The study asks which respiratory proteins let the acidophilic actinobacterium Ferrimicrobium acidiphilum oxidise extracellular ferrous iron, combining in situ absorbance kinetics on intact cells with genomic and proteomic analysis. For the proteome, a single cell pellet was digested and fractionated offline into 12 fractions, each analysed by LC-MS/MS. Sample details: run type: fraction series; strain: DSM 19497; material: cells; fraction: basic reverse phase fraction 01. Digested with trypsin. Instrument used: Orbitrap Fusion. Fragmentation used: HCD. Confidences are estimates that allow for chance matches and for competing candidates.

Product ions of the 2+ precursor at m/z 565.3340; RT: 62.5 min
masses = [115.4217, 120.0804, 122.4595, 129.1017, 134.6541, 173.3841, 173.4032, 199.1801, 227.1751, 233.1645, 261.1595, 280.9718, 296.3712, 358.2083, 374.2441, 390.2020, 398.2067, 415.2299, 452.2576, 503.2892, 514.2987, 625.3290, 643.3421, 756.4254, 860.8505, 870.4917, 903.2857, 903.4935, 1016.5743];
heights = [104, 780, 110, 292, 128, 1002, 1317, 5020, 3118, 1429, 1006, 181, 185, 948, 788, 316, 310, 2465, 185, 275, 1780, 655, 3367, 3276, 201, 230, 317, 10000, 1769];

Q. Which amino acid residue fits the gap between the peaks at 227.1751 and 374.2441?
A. The distance between the peaks is 147.0690, which fits the residue mass of phenylalanine (F), 147.0684.

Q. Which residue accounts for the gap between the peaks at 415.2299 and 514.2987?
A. The residue mass of valine (V) is 99.0684, which matches the gap of 99.0688.

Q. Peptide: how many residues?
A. The peptide has 10 residues.

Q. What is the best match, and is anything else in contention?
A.
  ILFIEVGPNK: very high

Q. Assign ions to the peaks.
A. y8+ at 903.49; a2+ at 199.18; y6+ at 643.34; y7+ at 756.43; b2+ at 227.18; y4+ at 415.23; y5+ at 514.30; y9+ at 1016.57; internal-LF-CO at 233.16; internal-LF at 261.16; y3+ at 358.21; b3+ at 374.24; Imm-F at 120.08; y6-H2O+ at 625.33; internal-FIE at 390.20; y4-NH3+ at 398.21; y1-H2O+ at 129.10; internal-LFIE at 503.29

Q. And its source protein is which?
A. ATP-binding protein (FEAC_18530, A0A0D8FTV0), residues 59 to 68.

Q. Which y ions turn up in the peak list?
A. y3, y4, y5, y6, y7, y8 and y9.

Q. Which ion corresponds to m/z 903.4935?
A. The peak at m/z 903.4935 is y8+: the last 8 residues (FIEVGPNK), charge 1+.